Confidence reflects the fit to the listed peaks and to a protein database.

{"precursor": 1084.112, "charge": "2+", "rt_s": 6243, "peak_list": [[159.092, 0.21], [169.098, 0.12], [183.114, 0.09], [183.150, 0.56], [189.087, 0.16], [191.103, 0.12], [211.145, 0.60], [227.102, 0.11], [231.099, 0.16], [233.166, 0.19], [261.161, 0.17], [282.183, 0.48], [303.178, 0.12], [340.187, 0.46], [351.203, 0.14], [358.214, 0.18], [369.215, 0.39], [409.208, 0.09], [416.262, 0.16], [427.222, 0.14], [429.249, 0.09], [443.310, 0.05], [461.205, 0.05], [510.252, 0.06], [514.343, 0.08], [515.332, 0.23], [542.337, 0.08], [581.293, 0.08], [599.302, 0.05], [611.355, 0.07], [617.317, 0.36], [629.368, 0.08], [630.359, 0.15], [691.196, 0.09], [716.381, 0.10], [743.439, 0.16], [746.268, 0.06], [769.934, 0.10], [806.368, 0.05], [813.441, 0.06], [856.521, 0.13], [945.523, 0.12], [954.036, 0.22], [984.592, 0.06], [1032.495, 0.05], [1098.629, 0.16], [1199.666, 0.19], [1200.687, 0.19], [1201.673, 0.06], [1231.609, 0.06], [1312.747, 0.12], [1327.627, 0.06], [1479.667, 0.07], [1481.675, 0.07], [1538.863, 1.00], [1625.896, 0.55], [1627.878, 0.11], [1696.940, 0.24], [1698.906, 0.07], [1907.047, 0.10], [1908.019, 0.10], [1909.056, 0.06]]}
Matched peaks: y(2) at 303.18, y(3) at 416.26, y(4) at 515.33, y(5) at 630.36, y(6) at 743.44, y(7) at 856.52, y(8) at 984.59, y(9) at 1098.63, y(10) at 1199.67, y(11) at 1312.75, y(13) at 1538.86, y(13)^2 at 769.93, y(14) at 1625.90, y(14)^2 at 813.44, y(15) at 1696.94, y(17) at 1907.05, y(17)^2 at 954.04, b(2) at 261.16, b(3) at 358.21, b(5) at 542.34, b(6) at 629.37, y(17)-NH3^2 at 945.52, b(6)-H2O at 611.36, a(2) at 233.17, a(5) at 514.34, int(PL-CO) at 183.15, int(PL) at 211.15, int(PE) at 227.10, int(PLA) at 282.18, int(PEL) at 340.19, int(PLAS) at 369.22, int(SPEL) at 427.22, int(FPLA) at 429.25
Proposed peptides:
#1 IFPLASPELTNQILDVIQR (confidence 99%)
PTMs: none
Molecular formula: C99H163N25O29
Intensity explained: 72%
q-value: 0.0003

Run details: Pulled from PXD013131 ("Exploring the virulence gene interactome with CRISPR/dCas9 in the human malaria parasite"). Species of origin: Plasmodium falciparum 3D7. Conditions of this sample: strain: 3D7. The protease here was trypsin. Fragmentation: HCD; instrument: Q Exactive HF-X.